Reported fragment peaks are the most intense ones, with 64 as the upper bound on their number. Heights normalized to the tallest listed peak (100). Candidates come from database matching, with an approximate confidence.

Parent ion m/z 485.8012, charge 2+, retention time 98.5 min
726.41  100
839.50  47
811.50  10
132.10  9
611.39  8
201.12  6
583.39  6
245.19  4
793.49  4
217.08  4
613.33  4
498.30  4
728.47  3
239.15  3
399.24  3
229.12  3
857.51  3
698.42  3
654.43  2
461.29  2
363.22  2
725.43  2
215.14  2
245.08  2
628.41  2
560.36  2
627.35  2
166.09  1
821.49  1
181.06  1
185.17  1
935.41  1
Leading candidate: LERVIDLL
Probability: 99%
Mods: none | Elemental formula: C44H79N11O13 | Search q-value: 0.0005 | Protein match: Ataxin-10 (ATXN10, Q9UBB4) | Location: 330-337 | Taxon: Homo sapiens | Observed mass: 969.588 Da | Residues whose order the peaks leave open: none
Labelled peaks:
726.41  100 [b6]
839.50  47 [b7]
811.50  10 [a7]
132.10  9 [y1]
611.39  8 [b5]
201.12  6 [int(ID-CO)]
583.39  6 [a5]
245.19  4 [y2]
793.49  4 [n/a]
217.08  4 [n/a]
613.33  4 [n/a]
498.30  4 [b4]
728.47  3 [y6]
239.15  3 [n/a]
399.24  3 [b3]
229.12  3 [int(ID)]
857.51  3 [y7]
698.42  3 [a6]
654.43  2 [n/a]
461.29  2 [n/a]
363.22  2 [n/a]
725.43  2 [n/a]
215.14  2 [a2]
245.08  2 [n/a]
628.41  2 [n/a]
560.36  2 [n/a]
627.35  2 [n/a]
166.09  1 [n/a]
821.49  1 [b7-H2O]
181.06  1 [n/a]
185.17  1 [n/a]
935.41  1 [n/a]

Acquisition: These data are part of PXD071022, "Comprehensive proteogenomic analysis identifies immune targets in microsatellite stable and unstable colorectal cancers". Derived from Homo sapiens. Sample conditions: material: primary tumor tissue (large intestine); clinical group: colorectal adenocarcinoma; extract: HLA class I peptides (W6/32 immunoprecipitation). Protease: none. Mass spectrometer used: Orbitrap Ascend.